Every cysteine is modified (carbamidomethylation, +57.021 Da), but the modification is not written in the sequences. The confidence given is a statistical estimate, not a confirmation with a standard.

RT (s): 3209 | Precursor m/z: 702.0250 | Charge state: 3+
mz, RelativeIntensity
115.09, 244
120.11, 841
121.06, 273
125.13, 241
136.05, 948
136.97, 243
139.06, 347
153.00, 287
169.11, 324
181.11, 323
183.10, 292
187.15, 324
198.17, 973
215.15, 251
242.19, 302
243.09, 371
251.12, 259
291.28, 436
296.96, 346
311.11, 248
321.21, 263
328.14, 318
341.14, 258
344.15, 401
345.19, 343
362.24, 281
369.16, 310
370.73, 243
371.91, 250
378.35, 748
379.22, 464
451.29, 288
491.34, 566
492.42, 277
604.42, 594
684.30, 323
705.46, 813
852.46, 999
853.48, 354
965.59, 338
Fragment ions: 120.11 F immonium, 136.05 Y immonium, 291.28 y3, 378.35 y4, 491.34 y5, 604.42 y6, 705.46 y7, 852.46 y8, 853.48 y8 isotope, 965.59 y9
Top candidate: FLNQEESYQLFTLISSGK [highly likely, 90%]
Mods: none
Molecular formula: C96H146N22O31
Theoretical neutral mass: 2103.0524 Da
Error: +0.3 ppm
Share of listed intensity explained: 41%
Bond coverage: 7 of 17
Source protein: Anthranilate phosphoribosyltransferase (trpD, P57367)
Protein positions: 13-30
Order not shown by the fragments: F1-Q9, S16-K18

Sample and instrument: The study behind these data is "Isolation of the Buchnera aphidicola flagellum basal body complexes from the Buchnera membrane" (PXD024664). This one is from Buchnera aphidicola str. APS (Acyrthosiphon pisum). Proteins were proteolysed with trypsin. The spectra were recorded on Orbitrap Fusion. Fragments were measured at unit resolution, so match them within 0.5 m/z.